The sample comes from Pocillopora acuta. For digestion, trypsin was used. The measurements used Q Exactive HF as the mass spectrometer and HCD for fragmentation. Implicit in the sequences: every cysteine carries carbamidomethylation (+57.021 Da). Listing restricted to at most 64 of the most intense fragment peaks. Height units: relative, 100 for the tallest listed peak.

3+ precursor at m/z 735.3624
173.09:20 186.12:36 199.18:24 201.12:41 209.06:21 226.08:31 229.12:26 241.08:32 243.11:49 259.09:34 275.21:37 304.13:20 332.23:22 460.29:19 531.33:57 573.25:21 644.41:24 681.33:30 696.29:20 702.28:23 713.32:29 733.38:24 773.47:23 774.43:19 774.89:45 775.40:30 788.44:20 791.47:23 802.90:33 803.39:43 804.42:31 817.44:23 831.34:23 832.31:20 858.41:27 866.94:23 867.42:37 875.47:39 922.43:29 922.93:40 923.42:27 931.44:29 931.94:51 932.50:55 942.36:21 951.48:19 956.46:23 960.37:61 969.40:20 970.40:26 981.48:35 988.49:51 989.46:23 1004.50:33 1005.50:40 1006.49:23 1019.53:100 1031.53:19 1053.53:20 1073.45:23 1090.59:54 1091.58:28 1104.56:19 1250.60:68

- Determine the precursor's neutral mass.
  The expression (m/z − 1.00728) × 3 evaluates to 2203.065 Da.

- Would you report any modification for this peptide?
  None to report.

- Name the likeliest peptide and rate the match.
  NQGENLGLQCASGSDADLVKK
Probability correct: 90%

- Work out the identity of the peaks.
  {"275.21": "y_2", "788.44": "y_7", "875.47": "y_8", "932.50": "y_9", "1019.53": "y_10", "1090.59": "y_11", "1250.60": "y_12", "774.89": "y_15^2+", "981.48": "y_19^2+", "243.11": "b_2", "713.32": "b_7", "681.33": "y_13-NH3^2+", "226.08": "b_2-NH3", "696.29": "b_7-NH3"}

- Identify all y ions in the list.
  y2, y7, y8, y9, y10, y11, y12, y15 and y19.

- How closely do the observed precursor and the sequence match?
  Theoretical m/z 735.3586; mass error +5.2 ppm.

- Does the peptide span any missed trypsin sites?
  Number missed: 1, directly after K20.